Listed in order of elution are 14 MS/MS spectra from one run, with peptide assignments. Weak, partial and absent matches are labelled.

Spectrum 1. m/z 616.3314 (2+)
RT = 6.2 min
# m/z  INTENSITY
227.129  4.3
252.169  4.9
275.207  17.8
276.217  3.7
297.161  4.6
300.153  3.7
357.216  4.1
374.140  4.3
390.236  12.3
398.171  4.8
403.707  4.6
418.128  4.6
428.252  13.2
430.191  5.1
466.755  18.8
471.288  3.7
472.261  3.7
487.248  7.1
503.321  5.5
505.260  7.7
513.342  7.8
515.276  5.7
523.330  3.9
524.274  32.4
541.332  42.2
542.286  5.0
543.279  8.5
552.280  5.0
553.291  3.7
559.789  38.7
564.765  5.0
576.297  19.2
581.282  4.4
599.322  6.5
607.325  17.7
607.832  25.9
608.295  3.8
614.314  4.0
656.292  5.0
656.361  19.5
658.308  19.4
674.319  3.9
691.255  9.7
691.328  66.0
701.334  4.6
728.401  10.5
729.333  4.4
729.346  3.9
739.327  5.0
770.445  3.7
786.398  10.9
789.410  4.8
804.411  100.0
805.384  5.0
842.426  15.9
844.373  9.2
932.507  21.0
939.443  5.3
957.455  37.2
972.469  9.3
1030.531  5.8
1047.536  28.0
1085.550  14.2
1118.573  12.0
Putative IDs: {"LADKIDADDKK": "confident"}
Calculated monoisotopic mass: 1230.6456 Da
Precursor mass error: +2.2 ppm
Cleavages seen: 10 of 10
Peaks accounted for:
275.207: y(2)
300.153: b(3)
357.216: internal DKI
390.236: y(3)
428.252: b(4)
430.191: internal ADDK
466.755: y(8)^2
487.248: y(4)-18
505.260: y(4)
513.342: a(5)
523.330: b(5)-18
524.274: y(9)^2
541.332: b(5)
543.279: b(10)^2
559.789: y(10)^2
576.297: y(5)
607.325: prec-18^2
607.832: prec-18^2+i
656.361: b(6)
691.328: y(6)
786.398: y(7)-18
804.411: y(7)
842.426: b(8)
932.507: y(8)
939.443: b(9)-18
957.455: b(9)
1047.536: y(9)
1085.550: b(10)
1118.573: y(10)

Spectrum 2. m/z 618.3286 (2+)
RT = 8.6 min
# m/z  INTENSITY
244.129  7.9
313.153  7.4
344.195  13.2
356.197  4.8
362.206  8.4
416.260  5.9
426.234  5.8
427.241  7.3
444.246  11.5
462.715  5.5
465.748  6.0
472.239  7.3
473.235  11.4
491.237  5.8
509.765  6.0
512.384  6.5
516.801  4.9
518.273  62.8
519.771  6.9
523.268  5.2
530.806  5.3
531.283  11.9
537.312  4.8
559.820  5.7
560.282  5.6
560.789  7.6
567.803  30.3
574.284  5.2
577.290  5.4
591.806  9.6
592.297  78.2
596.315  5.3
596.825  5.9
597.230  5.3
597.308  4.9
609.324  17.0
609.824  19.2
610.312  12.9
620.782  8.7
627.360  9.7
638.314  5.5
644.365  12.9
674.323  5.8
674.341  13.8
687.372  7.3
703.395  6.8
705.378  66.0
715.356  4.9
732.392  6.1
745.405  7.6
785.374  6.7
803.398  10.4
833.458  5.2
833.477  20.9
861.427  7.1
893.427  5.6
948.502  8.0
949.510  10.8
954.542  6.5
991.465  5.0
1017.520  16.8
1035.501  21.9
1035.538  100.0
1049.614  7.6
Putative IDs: {"TVSDKITEQSK": "confident"}
Calculated monoisotopic mass: 1234.6405 Da
Precursor mass error: +1.7 ppm
Cleavages seen: 8 of 10
Peaks accounted for:
244.129: internal DK
344.195: y(3)-18
362.206: y(3)
444.246: internal SDKI
465.748: y(8)-18^2
473.235: y(4)-18
509.765: y(9)-17^2
518.273: y(9)^2
531.283: b(5)
567.803: y(10)^2
574.284: y(5)-18
592.297: y(5)
609.324: prec-18^2
609.824: prec-17^2
644.365: b(6)
687.372: y(6)-18
705.378: y(6)
745.405: b(7)
833.477: y(7)
948.502: y(8)
1017.520: y(9)-18
1035.538: y(9)

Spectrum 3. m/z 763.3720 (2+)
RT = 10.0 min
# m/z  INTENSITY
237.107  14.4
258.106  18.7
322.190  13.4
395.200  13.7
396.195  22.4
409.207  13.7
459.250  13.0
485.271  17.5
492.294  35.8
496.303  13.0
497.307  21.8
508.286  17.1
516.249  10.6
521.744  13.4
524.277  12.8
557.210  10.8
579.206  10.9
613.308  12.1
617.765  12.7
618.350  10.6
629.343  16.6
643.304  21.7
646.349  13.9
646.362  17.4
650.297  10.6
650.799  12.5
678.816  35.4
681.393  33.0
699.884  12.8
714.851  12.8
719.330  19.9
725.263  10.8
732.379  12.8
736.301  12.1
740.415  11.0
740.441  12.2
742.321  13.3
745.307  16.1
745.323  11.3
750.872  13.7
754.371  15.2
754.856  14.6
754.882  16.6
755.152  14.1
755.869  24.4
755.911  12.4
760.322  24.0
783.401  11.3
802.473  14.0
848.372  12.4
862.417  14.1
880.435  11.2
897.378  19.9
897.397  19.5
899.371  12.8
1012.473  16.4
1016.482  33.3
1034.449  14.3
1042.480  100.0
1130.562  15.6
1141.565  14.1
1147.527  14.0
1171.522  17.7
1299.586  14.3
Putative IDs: {"AVAHLHHMDMAHR": "fairly confident"}
Calculated monoisotopic mass: 1524.7191 Da
Precursor mass error: +6.8 ppm
Cleavages seen: 5 of 12
Peaks accounted for:
492.294: b(5)
629.343: b(6)
719.330: y(12)-17^2
742.321: y(6)-18
754.371: prec-18^2
754.856: prec-17^2
760.322: y(6)
897.378: y(7)
1012.473: b(9)
1034.449: y(8)
1147.527: y(9)
Apparently also in the isolation window: VKQEPVTDNDEPR, 2+, precursor 763.87. Ions: b(4) 485.271, b(6) 681.393, y(6) 745.307, y(9) 1042.480, y(10) 1171.522, y(11) 1299.586

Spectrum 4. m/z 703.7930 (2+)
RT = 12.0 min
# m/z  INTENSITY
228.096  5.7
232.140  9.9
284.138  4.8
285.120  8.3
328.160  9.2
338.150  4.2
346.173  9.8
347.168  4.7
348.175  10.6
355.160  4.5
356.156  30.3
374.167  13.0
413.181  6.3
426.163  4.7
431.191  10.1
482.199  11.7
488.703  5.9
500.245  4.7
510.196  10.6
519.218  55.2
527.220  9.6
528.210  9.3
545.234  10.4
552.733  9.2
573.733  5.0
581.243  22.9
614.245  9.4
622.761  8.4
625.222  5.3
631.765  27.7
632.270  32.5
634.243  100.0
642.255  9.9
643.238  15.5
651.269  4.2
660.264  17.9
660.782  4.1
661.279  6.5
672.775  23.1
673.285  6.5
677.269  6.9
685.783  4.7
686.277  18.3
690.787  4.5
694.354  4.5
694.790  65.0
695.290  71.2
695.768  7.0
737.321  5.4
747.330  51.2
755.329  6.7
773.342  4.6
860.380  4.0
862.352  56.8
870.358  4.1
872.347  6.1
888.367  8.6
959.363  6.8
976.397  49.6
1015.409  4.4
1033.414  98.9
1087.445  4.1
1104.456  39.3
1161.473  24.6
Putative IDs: {"SGTGGANDLDGDDGR": "tentative", "SGTGAGNDLDGDDGR": "tentative"}
Peaks accounted for for the first candidate:
228.096: b(3)-18
232.140: y(2)
285.120: b(4)-18
347.168: y(3)
374.167: y(7)^2
413.181: b(6)-18
431.191: b(6)
488.703: y(9)^2
519.218: y(5)
527.220: b(7)-18
528.210: b(7)-17
545.234: b(7)
552.733: y(11)^2
581.243: y(12)^2
622.761: y(13)-18^2
631.765: y(13)^2
632.270: y(13)^2+i
634.243: y(6)
642.255: b(8)-18
643.238: b(8)-17
651.269: y(14)-18^2
660.264: b(8)
694.790: prec-18^2
695.290: prec-17^2
747.330: y(7)
755.329: b(9)-18
773.342: b(9)
860.380: a(10)
862.352: y(8)
870.358: b(10)-18
888.367: b(10)
959.363: y(9)-17
976.397: y(9)
1087.445: y(11)-17
1104.456: y(11)
1161.473: y(12)

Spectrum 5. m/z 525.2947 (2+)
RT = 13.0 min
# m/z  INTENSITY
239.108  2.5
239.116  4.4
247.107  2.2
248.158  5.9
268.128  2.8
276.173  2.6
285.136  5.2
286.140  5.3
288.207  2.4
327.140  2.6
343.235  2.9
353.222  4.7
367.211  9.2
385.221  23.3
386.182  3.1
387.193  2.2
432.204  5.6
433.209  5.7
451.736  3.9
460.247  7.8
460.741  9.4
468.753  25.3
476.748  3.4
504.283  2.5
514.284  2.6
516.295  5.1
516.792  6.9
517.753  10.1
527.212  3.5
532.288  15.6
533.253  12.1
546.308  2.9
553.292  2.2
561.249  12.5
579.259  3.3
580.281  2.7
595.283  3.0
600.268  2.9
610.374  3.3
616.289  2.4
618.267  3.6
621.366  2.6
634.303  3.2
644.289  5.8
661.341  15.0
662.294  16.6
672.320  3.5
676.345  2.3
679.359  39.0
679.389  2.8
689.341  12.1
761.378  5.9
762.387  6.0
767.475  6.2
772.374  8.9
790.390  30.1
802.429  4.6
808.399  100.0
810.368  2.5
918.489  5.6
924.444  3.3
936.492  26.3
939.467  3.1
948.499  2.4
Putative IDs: {"IKEFFHTK": "confident"}
Calculated monoisotopic mass: 1048.5706 Da
Precursor mass error: +4.1 ppm
Cleavages seen: 6 of 7
Peaks accounted for:
239.116: internal HT
248.158: y(2)
285.136: internal FH
343.235: a(3)
353.222: b(3)-18
367.211: y(3)-18
385.221: y(3)
386.182: internal FHT
432.204: internal FFH
468.753: y(7)^2
514.284: y(4)-18
516.295: prec-18^2
532.288: y(4)
533.253: internal FFHT
561.249: internal EFFH
661.341: y(5)-18
679.359: y(5)
790.390: y(6)-18
802.429: b(6)
808.399: y(6)
918.489: y(7)-18
936.492: y(7)

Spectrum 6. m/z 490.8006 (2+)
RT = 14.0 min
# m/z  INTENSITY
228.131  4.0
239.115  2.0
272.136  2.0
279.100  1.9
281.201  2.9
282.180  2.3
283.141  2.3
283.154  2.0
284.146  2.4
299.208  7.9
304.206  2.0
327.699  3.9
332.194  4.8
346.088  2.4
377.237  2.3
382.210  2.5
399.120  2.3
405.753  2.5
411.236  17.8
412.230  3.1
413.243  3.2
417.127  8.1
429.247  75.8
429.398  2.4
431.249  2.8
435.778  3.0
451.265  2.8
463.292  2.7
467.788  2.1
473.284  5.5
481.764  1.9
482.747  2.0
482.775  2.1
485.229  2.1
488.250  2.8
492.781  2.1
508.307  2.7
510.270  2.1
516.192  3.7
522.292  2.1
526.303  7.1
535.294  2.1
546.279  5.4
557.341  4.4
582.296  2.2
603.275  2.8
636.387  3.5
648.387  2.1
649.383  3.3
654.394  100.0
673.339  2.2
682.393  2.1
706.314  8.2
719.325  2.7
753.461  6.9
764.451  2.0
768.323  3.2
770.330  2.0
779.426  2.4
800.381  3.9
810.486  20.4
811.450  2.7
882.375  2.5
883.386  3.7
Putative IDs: {"GLGVPKPGAGK": "confident"}
Calculated monoisotopic mass: 979.5815 Da
Precursor mass error: +5.3 ppm
Cleavages seen: 6 of 10
Peaks accounted for:
228.131: b(3)
283.141: internal PGAG
327.699: y(7)^2
332.194: y(4)
377.237: y(8)^2
405.753: y(9)^2
429.247: y(5)
451.265: internal PKPGA
557.341: y(6)
654.394: y(7)
753.461: y(8)
810.486: y(9)

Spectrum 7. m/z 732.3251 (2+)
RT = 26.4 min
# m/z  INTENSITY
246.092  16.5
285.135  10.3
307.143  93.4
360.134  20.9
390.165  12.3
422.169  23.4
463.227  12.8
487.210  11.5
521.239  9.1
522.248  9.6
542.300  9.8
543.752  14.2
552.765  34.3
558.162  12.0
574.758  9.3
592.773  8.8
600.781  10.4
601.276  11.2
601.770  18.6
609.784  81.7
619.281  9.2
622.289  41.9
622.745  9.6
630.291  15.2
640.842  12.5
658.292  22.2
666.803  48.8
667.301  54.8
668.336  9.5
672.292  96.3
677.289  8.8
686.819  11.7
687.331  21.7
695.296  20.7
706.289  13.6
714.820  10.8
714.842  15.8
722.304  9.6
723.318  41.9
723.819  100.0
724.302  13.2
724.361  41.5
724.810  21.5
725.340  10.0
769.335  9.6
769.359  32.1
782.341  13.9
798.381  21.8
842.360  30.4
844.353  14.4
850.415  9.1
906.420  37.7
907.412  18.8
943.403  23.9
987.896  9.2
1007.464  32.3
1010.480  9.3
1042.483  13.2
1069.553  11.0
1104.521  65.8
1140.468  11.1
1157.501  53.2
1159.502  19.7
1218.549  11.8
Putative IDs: {"MNNPTHFTVDC[Carbamidomethyl]K": "confident"}
Calculated monoisotopic mass: 1462.6333 Da
Precursor mass error: +1.6 ppm
Cleavages seen: 10 of 11
Peaks accounted for:
246.092: b(2)
285.135: internal HF
307.143: y(2)
360.134: b(3)
422.169: y(3)
521.239: y(4)
543.752: y(9)-18^2
552.765: y(9)^2
600.781: y(10)-18^2
601.276: y(10)-17^2
609.784: y(10)^2
622.289: y(5)
658.292: y(11)-17^2
666.803: y(11)^2
667.301: a(6)
677.289: b(6)-18
695.296: b(6)
723.318: prec-18^2
723.819: prec-17^2
769.359: y(6)
842.360: b(7)
906.420: y(7)
943.403: b(8)
1007.464: y(8)
1042.483: b(9)
1104.521: y(9)
1140.468: b(10)-17
1157.501: b(10)
1218.549: y(10)

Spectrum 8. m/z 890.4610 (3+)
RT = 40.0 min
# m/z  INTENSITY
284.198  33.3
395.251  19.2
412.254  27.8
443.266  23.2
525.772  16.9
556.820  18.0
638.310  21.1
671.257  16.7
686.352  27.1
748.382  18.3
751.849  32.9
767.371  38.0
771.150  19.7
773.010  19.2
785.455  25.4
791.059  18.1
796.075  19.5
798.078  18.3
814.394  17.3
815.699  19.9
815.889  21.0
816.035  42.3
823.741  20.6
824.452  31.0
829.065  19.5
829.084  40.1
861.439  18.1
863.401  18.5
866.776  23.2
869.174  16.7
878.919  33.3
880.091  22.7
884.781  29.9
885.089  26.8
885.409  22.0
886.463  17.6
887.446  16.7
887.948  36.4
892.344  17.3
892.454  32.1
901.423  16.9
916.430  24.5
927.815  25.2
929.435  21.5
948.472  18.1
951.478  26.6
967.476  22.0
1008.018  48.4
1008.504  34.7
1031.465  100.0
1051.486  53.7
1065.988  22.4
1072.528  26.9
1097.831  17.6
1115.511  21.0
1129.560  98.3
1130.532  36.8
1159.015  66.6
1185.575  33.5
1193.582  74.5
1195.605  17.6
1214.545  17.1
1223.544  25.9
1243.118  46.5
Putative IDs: {"ALVQNELQQLHQAEQDKYKEEK": "fairly confident"}
Calculated monoisotopic mass: 2668.3457 Da
Precursor mass error: +5.8 ppm
Cleavages seen: 9 of 21
Peaks accounted for:
284.198: b(3)
412.254: b(4)
638.310: b(6)-17
814.394: y(13)-18^2
824.452: y(6)
829.084: y(20)^3
866.776: y(21)^3
878.919: y(14)-17^2
884.781: prec-17^3
887.446: y(14)^2
951.478: y(15)^2
1008.018: y(16)^2
1072.528: y(17)^2
1129.560: y(18)^2
1193.582: y(19)^2
1243.118: y(20)^2

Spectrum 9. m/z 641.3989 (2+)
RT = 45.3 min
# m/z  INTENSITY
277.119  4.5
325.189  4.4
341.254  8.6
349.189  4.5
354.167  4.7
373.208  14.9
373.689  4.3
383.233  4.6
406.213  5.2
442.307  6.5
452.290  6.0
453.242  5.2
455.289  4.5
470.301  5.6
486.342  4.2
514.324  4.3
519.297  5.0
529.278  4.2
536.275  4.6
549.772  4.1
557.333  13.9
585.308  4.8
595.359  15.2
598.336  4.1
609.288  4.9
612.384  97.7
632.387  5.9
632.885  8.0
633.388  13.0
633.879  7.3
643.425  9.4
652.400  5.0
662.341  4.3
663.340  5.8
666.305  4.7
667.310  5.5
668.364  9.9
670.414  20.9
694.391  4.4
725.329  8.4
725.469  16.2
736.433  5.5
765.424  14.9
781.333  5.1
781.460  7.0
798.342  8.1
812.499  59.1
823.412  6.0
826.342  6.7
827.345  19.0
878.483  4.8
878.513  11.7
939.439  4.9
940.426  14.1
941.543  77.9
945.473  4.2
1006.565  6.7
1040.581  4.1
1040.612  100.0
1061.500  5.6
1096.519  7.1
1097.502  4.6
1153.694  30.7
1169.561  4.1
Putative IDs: {"KLVESIPQVLR": "confident"}
Calculated monoisotopic mass: 1280.7816 Da
Precursor mass error: +1.3 ppm
Cleavages seen: 6 of 10
Peaks accounted for:
325.189: internal PQV
341.254: b(3)
452.290: b(4)-18
470.301: b(4)
557.333: b(5)
595.359: y(5)-17
612.384: y(5)
632.387: prec-18^2
632.885: prec-17^2
652.400: b(6)-18
670.414: b(6)
725.469: y(6)
812.499: y(7)
941.543: y(8)
1040.612: y(9)
1153.694: y(10)

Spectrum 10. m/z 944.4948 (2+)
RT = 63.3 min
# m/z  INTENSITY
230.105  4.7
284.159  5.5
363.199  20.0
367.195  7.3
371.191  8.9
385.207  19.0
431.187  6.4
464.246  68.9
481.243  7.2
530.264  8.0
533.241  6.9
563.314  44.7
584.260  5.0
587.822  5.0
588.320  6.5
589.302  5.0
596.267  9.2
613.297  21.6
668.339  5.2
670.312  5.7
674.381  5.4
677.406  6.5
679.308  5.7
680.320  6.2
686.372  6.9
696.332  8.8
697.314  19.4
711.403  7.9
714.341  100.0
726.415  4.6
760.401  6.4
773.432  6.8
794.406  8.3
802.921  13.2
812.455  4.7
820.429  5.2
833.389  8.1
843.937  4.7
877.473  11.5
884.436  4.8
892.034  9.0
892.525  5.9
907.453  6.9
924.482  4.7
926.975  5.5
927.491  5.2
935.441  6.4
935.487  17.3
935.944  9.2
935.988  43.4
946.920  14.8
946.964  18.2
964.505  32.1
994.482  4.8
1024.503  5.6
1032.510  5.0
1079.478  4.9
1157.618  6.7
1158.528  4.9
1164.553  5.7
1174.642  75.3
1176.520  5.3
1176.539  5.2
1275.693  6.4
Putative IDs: {"[Acetyl]-AAVTNNTPISNSIVTSTR": "confident"}
Calculated monoisotopic mass: 1886.9698 Da
Precursor mass error: +2.8 ppm
Cleavages seen: 9 of 17
Peaks accounted for:
284.159: b(3)
363.199: y(3)
367.195: b(4)-18
385.207: b(4)
431.187: internal TNNT
464.246: y(4)
481.243: b(5)-18
563.314: y(5)
587.822: y(11)^2
588.320: y(11)^2+i
596.267: b(6)-17
613.297: b(6)
686.372: y(13)-18^2
696.332: b(7)-18
697.314: b(7)-17
714.341: b(7)
794.406: y(15)-17^2
802.921: y(15)^2
843.937: y(16)-17^2
877.473: y(8)
907.453: b(9)-17
924.482: b(9)
935.487: prec-18^2
935.988: prec-17^2
964.505: y(9)
994.482: b(10)-17
1157.618: y(11)-17
1174.642: y(11)
1275.693: y(12)

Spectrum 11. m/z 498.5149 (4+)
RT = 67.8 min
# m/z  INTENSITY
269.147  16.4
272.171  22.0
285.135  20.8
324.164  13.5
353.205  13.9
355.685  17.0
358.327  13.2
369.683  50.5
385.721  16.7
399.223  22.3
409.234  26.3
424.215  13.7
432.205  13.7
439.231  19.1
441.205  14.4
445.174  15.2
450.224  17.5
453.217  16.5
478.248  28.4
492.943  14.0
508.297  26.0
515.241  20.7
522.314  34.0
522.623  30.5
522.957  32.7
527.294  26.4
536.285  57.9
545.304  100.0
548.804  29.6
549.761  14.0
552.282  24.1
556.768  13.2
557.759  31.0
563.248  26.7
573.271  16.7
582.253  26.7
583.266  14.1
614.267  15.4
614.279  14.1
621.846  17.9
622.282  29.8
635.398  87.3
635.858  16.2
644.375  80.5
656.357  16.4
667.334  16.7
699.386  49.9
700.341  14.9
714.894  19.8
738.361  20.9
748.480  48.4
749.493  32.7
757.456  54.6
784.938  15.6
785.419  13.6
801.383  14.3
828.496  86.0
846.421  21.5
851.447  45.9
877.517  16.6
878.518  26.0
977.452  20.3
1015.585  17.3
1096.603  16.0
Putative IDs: {"MFFHVSLDHEILLHPR": "confident"}
Calculated monoisotopic mass: 1990.0247 Da
Precursor mass error: +2.9 ppm
Cleavages seen: 10 of 15
Peaks accounted for:
272.171: y(2)
324.164: internal HVS
409.234: y(3)
432.205: internal FFH
522.314: y(4)
522.623: y(13)^3
522.957: y(13)^3+i
557.759: b(9)^2
563.248: b(4)
621.846: y(10)^2
622.282: b(10)^2
635.398: y(5)
656.357: y(11)-18^2
714.894: y(12)^2
748.480: y(6)
851.447: b(14)-18^2
877.517: y(7)
977.452: b(8)

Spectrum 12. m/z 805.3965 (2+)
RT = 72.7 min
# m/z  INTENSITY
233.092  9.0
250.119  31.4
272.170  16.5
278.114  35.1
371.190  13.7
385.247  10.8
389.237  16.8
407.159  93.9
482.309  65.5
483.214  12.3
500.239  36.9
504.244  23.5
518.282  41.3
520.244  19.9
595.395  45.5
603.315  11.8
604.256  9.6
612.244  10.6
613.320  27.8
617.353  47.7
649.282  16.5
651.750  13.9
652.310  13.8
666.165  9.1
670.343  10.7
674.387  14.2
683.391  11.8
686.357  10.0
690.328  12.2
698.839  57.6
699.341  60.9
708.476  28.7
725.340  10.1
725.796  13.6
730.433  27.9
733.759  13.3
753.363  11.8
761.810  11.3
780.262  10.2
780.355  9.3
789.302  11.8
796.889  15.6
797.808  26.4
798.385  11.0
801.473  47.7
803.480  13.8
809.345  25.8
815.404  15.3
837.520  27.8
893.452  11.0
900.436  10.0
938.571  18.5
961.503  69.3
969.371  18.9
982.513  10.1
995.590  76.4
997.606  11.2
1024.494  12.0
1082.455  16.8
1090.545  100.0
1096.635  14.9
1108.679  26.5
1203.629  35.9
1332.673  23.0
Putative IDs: {"NYEIEC[Carbamidomethyl]AIVELEK": "confident"}
Calculated monoisotopic mass: 1608.7705 Da
Precursor mass error: +4.9 ppm
Cleavages seen: 9 of 12
Peaks accounted for:
250.119: a(2)
278.114: b(2)
389.237: y(3)
407.159: b(3)
518.282: y(4)
520.244: b(4)
617.353: y(5)
649.282: b(5)
730.433: y(6)
796.889: prec-17^2
801.473: y(7)
961.503: y(8)
1090.545: y(9)
1203.629: y(10)
1332.673: y(11)
Apparently also in the isolation window: IEQELGTEILPIPR, 2+, precursor 804.46. Ions: y(2) 272.170, y(4) 482.309, b(4) 500.239, y(5) 595.395, b(5) 613.320, b(6) 670.343, y(6) 708.476, y(7) 837.520, b(8) 900.436, y(8) 938.571, y(9) 995.590, y(10) 1108.679

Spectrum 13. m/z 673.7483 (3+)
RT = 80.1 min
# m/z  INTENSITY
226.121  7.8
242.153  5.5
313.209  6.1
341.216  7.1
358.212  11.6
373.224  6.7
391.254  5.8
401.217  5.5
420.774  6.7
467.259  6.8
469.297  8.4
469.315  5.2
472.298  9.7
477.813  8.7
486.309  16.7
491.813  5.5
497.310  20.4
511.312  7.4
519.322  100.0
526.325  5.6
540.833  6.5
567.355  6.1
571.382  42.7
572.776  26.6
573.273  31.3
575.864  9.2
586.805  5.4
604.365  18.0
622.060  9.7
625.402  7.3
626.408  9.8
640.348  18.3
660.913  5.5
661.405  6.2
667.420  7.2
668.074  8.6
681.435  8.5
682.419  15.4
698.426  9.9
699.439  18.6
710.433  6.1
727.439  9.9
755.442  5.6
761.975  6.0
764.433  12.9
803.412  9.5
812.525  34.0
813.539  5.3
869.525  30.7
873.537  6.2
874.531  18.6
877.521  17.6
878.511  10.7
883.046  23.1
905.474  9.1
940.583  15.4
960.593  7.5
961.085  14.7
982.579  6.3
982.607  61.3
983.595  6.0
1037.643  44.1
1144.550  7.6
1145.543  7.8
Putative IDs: {"VGVQLKPFLPQLQPTLLK": "confident"}
Calculated monoisotopic mass: 2018.2292 Da
Precursor mass error: -3.0 ppm
Cleavages seen: 9 of 17
Peaks accounted for:
226.121: internal PQ
313.209: b(6)^2
341.216: y(6)-18^2
358.212: internal PFL
373.224: internal KPF
467.259: internal PQLQ
469.315: a(5)
486.309: internal LKPF
491.813: b(9)^2
497.310: b(5)
519.322: y(9)^2
567.355: y(10)-17^2
571.382: y(5)
575.864: y(10)^2
604.365: b(11)^2
625.402: b(6)
660.913: b(12)^2
668.074: prec-17^3
681.435: y(6)-18
682.419: y(6)-17
699.439: y(6)
761.975: y(13)^2
812.525: y(7)
869.525: b(8)
873.537: y(15)-18^2
940.583: y(8)
960.593: y(17)^2
982.607: b(9)
1037.643: y(9)
Apparently also in the isolation window: FKVELFLPDEYPMAPPK, 3+, precursor 674.35. Ions: y(6) 640.348, b(6) 764.433, y(7) 803.412, b(7) 877.521

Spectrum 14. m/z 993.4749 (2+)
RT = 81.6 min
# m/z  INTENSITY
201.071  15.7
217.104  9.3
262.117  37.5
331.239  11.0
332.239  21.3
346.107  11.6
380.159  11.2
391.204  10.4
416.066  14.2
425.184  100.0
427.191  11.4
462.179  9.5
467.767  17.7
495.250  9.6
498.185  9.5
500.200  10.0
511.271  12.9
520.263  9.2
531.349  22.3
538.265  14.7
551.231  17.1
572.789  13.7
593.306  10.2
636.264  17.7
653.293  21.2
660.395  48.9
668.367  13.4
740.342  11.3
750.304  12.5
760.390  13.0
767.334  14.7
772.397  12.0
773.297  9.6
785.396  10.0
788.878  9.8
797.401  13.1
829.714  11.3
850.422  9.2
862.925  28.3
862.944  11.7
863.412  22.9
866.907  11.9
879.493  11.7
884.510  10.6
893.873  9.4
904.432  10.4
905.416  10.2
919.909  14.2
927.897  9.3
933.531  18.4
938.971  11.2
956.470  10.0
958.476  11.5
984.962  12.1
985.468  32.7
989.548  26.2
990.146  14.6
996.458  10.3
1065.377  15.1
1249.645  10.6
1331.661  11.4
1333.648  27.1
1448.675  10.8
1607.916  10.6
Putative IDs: {"FNYLDNDDSELESLIAK": "confident"}
Calculated monoisotopic mass: 1984.9266 Da
Precursor mass error: +4.4 ppm
Cleavages seen: 9 of 16
Peaks accounted for:
262.117: b(2)
331.239: y(3)
425.184: b(3)
520.263: b(4)-18
531.349: y(5)
538.265: b(4)
636.264: b(5)-17
653.293: b(5)
660.395: y(6)
750.304: b(6)-17
767.334: b(6)
862.925: y(15)^2
884.510: y(8)-18
984.962: prec-17^2
989.548: y(9)
1333.648: y(12)
1448.675: y(13)

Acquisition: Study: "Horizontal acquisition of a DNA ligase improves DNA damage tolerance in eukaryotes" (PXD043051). The material is from Adineta vaga. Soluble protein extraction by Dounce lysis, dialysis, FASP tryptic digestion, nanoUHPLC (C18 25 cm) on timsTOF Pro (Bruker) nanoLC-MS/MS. Conditions of this sample: material: whole animal soluble protein extract. Proteolysis was carried out with trypsin. What were the spectra measured on? timsTOF Pro.